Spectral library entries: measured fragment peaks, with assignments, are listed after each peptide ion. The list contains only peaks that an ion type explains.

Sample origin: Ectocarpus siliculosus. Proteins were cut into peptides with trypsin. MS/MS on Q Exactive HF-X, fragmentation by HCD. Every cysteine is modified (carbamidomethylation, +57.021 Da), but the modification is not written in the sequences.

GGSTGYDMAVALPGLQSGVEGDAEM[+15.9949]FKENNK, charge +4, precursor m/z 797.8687
242.15 12 internal-LQ
268.17 21 internal-LPG
375.20 10 y3
396.23 30 internal-PGLQ
504.24 13 y4
563.76 10 y9++
649.79 14 y11++
689.32 69 y19+++
714.31 12 y12++
779.41 10 y6
792.35 24 y14++
803.87 10 y15-CH4SO++
822.30 16 b9-H2O
835.87 36 y15++
836.37 41 y15++ isotope
840.31 14 b9
891.39 20 y16-NH3++
899.90 13 y16++
921.37 14 b10-H2O
926.43 9 y7
939.38 17 b10
956.45 10 y17++
984.95 12 y18++
985.46 18 y18++ isotope
992.42 22 b11-H2O
1001.48 41 y19-CH4SO++
1010.42 29 b11
1024.47 13 y19-H2O++
1024.97 21 y19-NH3++
1033.48 100 y19++
1038.45 11 y8-NH3
1055.49 9 y8
1105.50 10 b12-H2O
1123.52 15 b12
1126.52 16 y9
1281.54 25 y11-NH3
1298.57 16 y11
1427.61 12 y12
ID confidence: 99%

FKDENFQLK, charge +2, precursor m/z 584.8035
84.05 5 imm(E-H2O)
84.08 27 imm(K-NH3)
86.10 32 imm(L/I)
87.06 3 imm(N)
101.07 5 imm(Q)
101.11 3 imm(K)
102.06 8 imm(E)
120.08 26 imm(F)
129.10 100 y1-H2O
130.09 10 y1-NH3
147.11 19 y1
260.20 7 y2
276.17 7 b2
511.27 13 y8++
893.44 21 y7
ID confidence: 99%

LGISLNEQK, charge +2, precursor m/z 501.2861
84.04 6 imm(E-H2O)
84.08 10 imm(K-NH3)
86.10 100 imm(L/I)
87.06 3 imm(N)
101.07 5 imm(Q)
102.06 5 imm(E)
129.10 23 y1-H2O
130.09 5 y1-NH3
143.12 9 a2
147.11 10 y1
171.11 9 b2
173.13 9 internal-IS-CO
201.12 8 internal-IS
244.09 3 internal-NE
251.12 2 y4-NH3++
258.15 5 y2-NH3
275.17 5 y2
386.21 2 y3-H2O
518.26 5 y4
631.34 6 y5
718.37 22 y6
831.46 3 y7
888.48 9 y8
ID confidence: 99%